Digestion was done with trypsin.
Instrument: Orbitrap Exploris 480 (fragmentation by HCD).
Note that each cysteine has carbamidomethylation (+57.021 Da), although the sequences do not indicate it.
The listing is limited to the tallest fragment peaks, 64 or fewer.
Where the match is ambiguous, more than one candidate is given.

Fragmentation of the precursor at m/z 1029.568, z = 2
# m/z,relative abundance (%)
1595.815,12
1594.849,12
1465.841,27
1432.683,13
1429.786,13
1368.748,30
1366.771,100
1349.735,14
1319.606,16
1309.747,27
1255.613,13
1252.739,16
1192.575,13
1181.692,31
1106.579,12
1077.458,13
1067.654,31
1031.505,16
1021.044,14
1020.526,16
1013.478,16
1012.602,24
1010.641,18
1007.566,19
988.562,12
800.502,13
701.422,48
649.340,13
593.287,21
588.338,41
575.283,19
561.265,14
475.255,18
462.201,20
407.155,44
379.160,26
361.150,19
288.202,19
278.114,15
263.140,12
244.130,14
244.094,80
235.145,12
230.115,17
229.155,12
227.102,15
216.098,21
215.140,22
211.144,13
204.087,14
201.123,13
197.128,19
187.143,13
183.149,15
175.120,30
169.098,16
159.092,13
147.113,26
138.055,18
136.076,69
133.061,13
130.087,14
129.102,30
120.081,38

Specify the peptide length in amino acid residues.
Number of residues: 20.

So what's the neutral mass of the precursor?
It is 2057.121 Da, since (m/z − 1.00728) × 2 gives that value.

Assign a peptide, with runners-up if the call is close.
  ITYNTVGGANGPLVILDNVK [99%]

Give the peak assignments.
{"147.11": "y(1) +K", "475.26": "y(4) +DNV", "588.34": "y(5) +L", "701.42": "y(6) +I", "800.50": "y(7) +V", "1010.64": "y(9) +PL", "1067.65": "y(10) +G", "1181.69": "y(11) +N", "1252.74": "y(12) +A", "1309.75": "y(13) +G", "1366.77": "y(14) +G", "1465.84": "y(15) +V", "215.14": "b(2) +IT", "593.29": "b(5) +YNT", "129.10": "y(1)-H2O", "130.09": "y(1)-NH3", "229.16": "y(2)-NH3", "1349.74": "y(14)-NH3", "197.13": "b(2)-H2O", "575.28": "b(5)-H2O", "187.14": "a(2)", "1021.04": "precursor-NH3^2", "183.15": "int(PL-CO)", "201.12": "int(TV)", "211.14": "int(PL)", "216.10": "int(NT)", "278.11": "int(YN)", "361.15": "int(TYN-H2O)", "379.16": "int(TYN)", "136.08": "imm Y"}